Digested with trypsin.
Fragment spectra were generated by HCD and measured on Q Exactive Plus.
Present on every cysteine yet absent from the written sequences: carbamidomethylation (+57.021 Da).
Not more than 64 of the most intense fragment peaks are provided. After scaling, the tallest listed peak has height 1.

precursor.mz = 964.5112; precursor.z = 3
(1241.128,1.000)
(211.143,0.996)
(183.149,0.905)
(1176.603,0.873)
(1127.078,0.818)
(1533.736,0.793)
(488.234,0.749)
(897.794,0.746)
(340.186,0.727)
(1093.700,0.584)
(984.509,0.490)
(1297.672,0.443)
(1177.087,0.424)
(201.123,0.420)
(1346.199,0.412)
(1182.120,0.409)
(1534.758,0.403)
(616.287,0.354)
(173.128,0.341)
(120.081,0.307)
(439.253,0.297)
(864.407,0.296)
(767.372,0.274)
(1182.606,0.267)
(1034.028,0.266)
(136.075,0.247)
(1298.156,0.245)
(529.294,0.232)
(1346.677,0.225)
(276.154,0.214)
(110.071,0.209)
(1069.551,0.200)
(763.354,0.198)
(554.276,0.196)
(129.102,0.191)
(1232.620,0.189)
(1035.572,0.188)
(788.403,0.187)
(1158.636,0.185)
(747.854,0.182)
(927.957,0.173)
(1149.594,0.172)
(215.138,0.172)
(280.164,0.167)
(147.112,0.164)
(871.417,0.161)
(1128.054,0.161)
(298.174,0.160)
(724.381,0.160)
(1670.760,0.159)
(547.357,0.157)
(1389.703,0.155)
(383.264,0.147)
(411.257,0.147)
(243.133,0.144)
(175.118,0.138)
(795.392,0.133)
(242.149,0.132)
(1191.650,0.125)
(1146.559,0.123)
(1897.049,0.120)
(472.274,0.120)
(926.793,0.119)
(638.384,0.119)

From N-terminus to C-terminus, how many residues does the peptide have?
Peptide length = 28 residues.

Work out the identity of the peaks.
147.112: y1 +K, 276.154: y2 +E, 488.234: y4 +PD, 616.287: y6 +GA, 763.354: y7 +F, 864.407: y8 +T, 1533.736: y15, 767.372: y15²⁺, 871.417: y17²⁺ +AH, 927.957: y18²⁺ +L, 984.509: y19²⁺ +L, 1034.028: y20²⁺ +V, 1069.551: y21²⁺ +A, 1127.078: y22²⁺ +D, 1176.603: y23²⁺ +V, 1241.128: y24²⁺ +E, 1297.672: y25²⁺ +L, 1346.199: y26²⁺ +P, 897.794: y26³⁺, 1389.703: y27²⁺ +S, 201.123: b2 +IS, 298.174: b3 +P, 411.257: b4 +L, 129.102: y1-H2O, 1232.620: y24-NH3²⁺, 280.164: b3-H2O, 173.128: a2, 383.264: a4, 183.149: int(PL-CO), 211.143: int(PL), 215.138: int(LE-CO), 243.133: int(LE), 340.186: int(PLE), 439.253: int(PLEV), 554.276: int(PLEVD), 110.071: imm H, 120.081: imm F

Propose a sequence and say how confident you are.
ISPLEVDAVLLAHPSVSEAVTFGAPDEK
Posterior probability: 90%